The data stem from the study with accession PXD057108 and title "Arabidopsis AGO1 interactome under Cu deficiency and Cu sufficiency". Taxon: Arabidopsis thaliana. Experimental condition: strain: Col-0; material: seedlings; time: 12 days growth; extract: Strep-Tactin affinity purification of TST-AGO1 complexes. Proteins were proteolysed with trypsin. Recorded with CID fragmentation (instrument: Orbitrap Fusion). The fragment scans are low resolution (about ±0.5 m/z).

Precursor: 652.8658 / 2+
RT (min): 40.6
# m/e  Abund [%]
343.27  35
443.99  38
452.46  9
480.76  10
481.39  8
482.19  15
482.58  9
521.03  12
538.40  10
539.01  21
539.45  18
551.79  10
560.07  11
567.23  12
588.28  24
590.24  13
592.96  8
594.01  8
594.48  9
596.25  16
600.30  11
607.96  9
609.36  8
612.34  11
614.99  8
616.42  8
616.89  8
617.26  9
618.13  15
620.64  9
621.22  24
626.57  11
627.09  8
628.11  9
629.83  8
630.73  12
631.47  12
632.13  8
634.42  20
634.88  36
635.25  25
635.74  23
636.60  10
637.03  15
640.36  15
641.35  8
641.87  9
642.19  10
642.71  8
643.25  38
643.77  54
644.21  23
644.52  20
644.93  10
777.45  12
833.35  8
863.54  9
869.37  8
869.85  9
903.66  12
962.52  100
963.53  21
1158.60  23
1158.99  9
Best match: LLDDSRYVPVK
Match probability: 0.98
Competing matches: none
Mods: none; Chemical formula: C59H97N15O18; Intensity explained: 22%; Backbone bonds with an ion: 3 of 10; Order not shown by the fragments: L1-Y7, P9-V10
Peak assignments:
ion	m/z
y3+	343.27
prec-H2O++	643.77
b7+	863.54
b8+	962.52
b10+	1158.60